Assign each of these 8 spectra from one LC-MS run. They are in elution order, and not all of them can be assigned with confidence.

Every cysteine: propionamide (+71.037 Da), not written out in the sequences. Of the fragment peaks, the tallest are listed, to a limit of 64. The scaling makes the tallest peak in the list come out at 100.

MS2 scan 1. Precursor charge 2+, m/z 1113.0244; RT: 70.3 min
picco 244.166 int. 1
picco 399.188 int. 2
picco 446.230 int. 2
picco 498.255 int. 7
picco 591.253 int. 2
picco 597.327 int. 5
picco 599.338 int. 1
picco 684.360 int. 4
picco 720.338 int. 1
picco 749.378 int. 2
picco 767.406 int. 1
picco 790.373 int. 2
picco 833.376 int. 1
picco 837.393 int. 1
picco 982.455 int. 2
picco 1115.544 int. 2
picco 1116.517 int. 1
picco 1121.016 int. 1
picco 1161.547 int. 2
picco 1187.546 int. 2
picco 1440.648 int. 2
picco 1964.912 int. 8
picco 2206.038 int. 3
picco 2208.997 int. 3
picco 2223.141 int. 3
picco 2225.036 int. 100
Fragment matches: 244.166 is y2, 399.188 is b4, 446.230 is y4, 498.255 is b5, 597.327 is b6, 684.360 is b7, 767.406 is b8-H2O, 790.373 is y7, 1187.546 is b11, 1440.648 is y12, 2225.036 is prec
Peptide call: TPAEVVSTCDITFACVSDPK
Match probability: 0.90
Monoisotopic mass: 2224.0392 Da
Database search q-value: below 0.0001
Precursor neutral mass: 2224.034 Da

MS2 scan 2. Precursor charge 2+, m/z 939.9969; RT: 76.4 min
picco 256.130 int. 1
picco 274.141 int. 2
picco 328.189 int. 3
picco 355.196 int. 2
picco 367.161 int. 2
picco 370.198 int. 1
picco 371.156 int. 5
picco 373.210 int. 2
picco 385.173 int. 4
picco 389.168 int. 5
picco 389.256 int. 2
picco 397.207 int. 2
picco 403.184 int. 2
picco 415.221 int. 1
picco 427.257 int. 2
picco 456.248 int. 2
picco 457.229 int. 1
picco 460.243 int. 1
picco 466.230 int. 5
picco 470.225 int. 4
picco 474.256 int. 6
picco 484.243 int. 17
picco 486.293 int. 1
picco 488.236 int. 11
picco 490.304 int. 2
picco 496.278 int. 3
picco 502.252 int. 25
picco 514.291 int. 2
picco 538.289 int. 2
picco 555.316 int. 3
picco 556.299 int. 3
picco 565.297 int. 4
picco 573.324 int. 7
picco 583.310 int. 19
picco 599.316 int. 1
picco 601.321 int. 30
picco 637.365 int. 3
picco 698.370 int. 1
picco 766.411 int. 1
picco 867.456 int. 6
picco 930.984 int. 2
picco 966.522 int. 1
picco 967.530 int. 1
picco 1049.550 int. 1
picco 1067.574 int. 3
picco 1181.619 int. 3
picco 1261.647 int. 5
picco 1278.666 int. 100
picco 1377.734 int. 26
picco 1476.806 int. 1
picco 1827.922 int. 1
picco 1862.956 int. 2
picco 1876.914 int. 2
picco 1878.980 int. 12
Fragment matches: 256.130 is int. SSV-H2O, 274.141 is int. SSV, 373.210 is int. SSVV, 385.173 is b4-H2O, 389.168 is int. DSSV, 389.256 is y3, 403.184 is b4, 474.256 is a5, 484.243 is b5-H2O, 490.304 is y4, 502.252 is b5, 573.324 is a6, 583.310 is b6-H2O, 601.321 is b6, 637.365 is y5, 698.370 is b7, 766.411 is y6, 867.456 is y7, 930.984 is prec-H2O++, 966.522 is y8, 967.530 is y8 iso1, 1049.550 is y9-H2O, 1067.574 is y9, 1181.619 is y10, 1261.647 is y11-NH3, 1278.666 is y11, 1377.734 is y12, 1476.806 is y13, 1878.980 is prec
Peptide call: LDSSVVPNTVTEFTITR
Match probability: 0.99
Monoisotopic mass: 1877.9735 Da
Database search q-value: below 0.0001
Precursor neutral mass: 1877.979 Da

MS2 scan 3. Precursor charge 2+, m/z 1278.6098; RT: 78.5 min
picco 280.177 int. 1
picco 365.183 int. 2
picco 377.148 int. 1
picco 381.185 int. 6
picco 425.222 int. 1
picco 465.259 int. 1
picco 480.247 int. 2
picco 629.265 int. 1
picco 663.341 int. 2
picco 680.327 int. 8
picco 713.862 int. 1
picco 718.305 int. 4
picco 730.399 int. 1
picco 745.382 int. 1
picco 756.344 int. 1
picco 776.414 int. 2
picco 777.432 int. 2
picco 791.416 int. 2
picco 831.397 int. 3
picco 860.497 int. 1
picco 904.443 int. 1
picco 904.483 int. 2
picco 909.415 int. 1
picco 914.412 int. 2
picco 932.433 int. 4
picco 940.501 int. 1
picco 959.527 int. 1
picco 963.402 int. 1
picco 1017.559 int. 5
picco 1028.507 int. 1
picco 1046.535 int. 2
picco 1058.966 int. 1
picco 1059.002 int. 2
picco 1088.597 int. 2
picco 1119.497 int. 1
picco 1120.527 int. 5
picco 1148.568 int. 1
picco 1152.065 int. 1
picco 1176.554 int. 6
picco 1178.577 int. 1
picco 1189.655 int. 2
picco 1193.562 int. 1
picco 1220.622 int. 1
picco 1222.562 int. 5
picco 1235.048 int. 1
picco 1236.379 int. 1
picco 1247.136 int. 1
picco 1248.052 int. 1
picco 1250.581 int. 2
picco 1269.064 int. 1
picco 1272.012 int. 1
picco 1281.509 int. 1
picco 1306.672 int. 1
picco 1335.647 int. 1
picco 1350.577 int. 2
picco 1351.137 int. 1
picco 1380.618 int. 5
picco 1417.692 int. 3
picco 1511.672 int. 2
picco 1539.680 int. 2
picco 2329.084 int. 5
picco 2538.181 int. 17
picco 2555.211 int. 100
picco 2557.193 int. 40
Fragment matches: 680.327 is y6, 718.305 is b6, 756.344 is y15++, 831.397 is b7, 904.443 is a8, 914.412 is b8-H2O, 932.433 is b8, 1148.568 is a10, 1176.554 is b10, 1222.562 is y12, 1380.618 is y14, 1511.672 is y15
Peptide call: TIDCDVITLMGTPSGTAEPYDGTK
Match probability: 0.90
Monoisotopic mass: 2555.1771 Da
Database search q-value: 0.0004
Precursor neutral mass: 2555.205 Da

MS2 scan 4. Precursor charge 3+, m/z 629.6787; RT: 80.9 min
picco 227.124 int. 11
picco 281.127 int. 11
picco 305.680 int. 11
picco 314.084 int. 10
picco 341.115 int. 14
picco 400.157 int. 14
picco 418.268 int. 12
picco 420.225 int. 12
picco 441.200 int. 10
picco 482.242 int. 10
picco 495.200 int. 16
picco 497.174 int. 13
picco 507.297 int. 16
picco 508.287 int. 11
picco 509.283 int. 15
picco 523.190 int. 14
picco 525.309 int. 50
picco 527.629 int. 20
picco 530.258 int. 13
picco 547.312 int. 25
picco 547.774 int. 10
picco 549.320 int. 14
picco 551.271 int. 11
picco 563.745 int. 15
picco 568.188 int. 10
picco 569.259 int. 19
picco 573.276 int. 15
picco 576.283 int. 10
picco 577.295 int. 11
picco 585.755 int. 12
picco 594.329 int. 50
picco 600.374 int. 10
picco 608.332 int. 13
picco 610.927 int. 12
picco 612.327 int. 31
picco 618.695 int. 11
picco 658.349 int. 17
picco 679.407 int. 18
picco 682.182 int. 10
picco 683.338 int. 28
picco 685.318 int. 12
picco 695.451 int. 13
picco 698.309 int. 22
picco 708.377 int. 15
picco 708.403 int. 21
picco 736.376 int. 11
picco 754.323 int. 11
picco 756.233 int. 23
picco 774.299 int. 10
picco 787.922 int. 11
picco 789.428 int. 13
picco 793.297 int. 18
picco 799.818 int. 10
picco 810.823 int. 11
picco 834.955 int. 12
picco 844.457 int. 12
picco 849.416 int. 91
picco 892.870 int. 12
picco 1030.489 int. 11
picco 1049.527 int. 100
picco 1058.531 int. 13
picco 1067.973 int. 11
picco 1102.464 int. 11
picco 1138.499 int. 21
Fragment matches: 418.268 is y4, 547.312 is y5, 594.329 is b6-H2O, 612.327 is b6, 658.349 is y6-NH3, 708.403 is b7-NH3, 834.955 is y15-H2O++, 849.416 is y7, 1049.527 is y9
Peptide call: SILPSNLLTVCQEGTLK
Match probability: 0.90
Monoisotopic mass: 1886.0183 Da
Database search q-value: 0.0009
Precursor neutral mass: 1886.014 Da

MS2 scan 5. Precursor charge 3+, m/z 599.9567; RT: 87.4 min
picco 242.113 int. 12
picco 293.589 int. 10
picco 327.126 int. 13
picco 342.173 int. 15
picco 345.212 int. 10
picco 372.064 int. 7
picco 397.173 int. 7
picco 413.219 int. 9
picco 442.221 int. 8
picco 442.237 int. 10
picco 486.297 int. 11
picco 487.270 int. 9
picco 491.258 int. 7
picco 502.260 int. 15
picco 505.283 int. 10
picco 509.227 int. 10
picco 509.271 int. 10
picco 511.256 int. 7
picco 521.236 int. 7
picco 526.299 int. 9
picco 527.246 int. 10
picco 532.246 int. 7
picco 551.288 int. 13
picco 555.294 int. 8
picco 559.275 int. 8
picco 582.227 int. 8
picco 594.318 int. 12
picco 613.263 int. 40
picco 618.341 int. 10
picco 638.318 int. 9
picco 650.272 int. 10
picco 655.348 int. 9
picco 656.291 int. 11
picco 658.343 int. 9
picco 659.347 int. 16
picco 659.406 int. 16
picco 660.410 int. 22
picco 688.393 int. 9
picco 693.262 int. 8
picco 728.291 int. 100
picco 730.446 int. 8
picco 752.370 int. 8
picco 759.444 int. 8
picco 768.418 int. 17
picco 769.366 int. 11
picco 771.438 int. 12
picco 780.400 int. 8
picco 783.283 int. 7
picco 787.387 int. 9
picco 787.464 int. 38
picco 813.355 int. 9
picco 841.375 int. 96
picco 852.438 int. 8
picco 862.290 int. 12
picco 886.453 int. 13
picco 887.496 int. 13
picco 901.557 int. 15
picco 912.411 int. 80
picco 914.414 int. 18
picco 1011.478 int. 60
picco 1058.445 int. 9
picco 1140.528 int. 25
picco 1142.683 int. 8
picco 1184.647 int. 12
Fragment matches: 527.246 is b6-H2O, 613.263 is y4, 658.343 is b7, 728.291 is y5, 769.366 is b8-H2O, 787.387 is b8, 841.375 is y6, 886.453 is b9, 912.411 is y7, 1011.478 is y8, 1140.528 is y9
Peptide call: GDLSTALEVAIDCYEK
Match probability: 0.90
Monoisotopic mass: 1796.8502 Da
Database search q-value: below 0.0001
Precursor neutral mass: 1796.848 Da

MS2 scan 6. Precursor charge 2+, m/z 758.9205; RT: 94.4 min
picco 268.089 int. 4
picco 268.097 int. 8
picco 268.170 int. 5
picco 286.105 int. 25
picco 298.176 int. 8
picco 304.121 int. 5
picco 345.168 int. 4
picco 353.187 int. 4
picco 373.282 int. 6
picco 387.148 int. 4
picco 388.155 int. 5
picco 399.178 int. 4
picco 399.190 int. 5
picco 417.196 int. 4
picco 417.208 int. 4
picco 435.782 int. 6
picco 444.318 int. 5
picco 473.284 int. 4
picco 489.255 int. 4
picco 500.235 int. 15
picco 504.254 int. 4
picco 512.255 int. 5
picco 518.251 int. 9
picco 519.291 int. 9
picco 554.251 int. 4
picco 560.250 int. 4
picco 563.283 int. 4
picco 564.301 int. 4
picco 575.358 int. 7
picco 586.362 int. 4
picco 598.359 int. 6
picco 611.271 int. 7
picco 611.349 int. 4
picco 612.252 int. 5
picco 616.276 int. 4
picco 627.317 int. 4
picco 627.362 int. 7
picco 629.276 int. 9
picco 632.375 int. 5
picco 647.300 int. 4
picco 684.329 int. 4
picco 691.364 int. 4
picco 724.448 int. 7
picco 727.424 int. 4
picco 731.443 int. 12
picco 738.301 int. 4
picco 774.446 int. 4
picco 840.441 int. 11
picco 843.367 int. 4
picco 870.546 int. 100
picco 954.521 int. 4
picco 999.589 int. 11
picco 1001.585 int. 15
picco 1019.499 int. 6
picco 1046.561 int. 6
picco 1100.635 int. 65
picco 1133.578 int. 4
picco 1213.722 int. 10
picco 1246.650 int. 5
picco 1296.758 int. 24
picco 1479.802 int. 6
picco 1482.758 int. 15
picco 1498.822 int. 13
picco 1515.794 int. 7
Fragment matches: 286.105 is b3-H2O, 373.282 is y3, 399.190 is b4-H2O, 417.196 is b4, 435.782 is y8++, 444.318 is y4, 500.235 is b5-H2O, 518.251 is b5, 575.358 is y5, 598.359 is y11-H2O++, 629.276 is b6-H2O, 870.546 is y8, 999.589 is y9, 1100.635 is y10, 1213.722 is y11, 1296.758 is y12-H2O
Peptide call: DSTLTEPVVMALLK
Match probability: 0.99
Monoisotopic mass: 1515.8218 Da
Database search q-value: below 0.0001
Precursor neutral mass: 1515.826 Da

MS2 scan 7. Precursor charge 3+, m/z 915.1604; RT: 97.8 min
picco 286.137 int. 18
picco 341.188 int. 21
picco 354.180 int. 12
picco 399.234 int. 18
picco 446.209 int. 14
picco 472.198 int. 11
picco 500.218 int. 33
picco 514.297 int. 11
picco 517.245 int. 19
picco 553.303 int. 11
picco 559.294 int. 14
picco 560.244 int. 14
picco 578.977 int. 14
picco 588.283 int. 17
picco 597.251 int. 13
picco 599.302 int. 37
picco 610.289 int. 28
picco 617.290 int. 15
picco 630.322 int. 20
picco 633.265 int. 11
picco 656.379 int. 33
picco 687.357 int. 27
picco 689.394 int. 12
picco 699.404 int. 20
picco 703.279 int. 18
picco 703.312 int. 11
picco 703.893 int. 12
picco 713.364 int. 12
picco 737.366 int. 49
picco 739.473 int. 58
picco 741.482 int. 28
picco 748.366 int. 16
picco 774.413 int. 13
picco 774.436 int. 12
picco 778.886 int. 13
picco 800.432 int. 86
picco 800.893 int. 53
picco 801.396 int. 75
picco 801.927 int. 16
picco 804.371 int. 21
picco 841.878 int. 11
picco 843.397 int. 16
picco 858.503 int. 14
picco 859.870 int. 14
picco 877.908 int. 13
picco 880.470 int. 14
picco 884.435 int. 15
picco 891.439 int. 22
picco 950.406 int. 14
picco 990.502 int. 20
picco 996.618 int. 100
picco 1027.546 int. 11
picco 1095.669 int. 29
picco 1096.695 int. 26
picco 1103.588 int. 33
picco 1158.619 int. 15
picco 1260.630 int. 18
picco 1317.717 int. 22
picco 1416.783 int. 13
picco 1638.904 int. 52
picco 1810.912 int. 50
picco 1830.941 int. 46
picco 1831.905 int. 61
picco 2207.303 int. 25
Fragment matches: 446.209 is b4, 500.218 is b5-NH3, 517.245 is b5, 630.322 is b6, 687.357 is b7, 739.473 is y7, 800.432 is b8, 880.470 is b9-NH3, 996.618 is y10, 1095.669 is y11
Peptide call: VM(+15.99)AQALGIPATECEFVGSLPVIVVGR
Match probability: 0.90
Monoisotopic mass: 2742.4448 Da
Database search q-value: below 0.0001
Precursor neutral mass: 2742.459 Da

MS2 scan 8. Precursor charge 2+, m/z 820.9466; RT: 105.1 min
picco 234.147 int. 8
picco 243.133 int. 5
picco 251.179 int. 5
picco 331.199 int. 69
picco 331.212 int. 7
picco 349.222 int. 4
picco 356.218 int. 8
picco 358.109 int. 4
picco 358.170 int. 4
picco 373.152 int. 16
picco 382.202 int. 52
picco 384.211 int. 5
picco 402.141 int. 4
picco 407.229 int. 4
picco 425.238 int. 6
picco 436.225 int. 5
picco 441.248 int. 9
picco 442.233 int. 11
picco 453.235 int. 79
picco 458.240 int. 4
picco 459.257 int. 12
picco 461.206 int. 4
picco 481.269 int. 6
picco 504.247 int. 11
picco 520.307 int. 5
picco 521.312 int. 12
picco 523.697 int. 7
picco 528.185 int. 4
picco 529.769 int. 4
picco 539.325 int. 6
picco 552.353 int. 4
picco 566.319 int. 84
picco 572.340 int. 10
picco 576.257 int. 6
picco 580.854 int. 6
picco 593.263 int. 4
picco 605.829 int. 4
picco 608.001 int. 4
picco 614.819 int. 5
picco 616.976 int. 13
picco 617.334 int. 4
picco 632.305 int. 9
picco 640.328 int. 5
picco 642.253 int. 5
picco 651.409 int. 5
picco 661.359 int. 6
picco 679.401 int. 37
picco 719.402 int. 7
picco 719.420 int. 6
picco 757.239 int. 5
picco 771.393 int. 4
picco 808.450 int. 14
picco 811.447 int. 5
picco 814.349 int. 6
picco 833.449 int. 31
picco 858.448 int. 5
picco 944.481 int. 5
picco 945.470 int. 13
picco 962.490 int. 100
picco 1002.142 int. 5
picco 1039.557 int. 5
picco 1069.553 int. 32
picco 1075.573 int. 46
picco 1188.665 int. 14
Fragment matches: 529.769 is y8-NH3++, 566.319 is b7, 679.401 is b8, 808.450 is b9, 833.449 is y6, 944.481 is y7-H2O, 945.470 is y7-NH3, 962.490 is y7, 1075.573 is y8
Peptide call: APLGAGVIERHVEHR
Match probability: 0.45
Other possibilities: APLGAGVIEHRVEHR - 0.15; other - 0.40
Precursor neutral mass: 1639.879 Da

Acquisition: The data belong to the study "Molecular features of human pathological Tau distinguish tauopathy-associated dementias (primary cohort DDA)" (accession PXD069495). organism=Homo sapiens. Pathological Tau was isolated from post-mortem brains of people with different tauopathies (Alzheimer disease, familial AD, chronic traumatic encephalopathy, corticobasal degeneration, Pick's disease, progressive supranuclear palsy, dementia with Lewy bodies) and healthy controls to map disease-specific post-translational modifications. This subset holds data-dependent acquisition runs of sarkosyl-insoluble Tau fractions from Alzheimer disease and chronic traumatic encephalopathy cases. Experimental condition: material: cerebral cortex; clinical group: chronic traumatic encephalopathy; extract: sarkosyl-insoluble fraction. Enzyme: trypsin. The measurements were made on timsTOF Pro.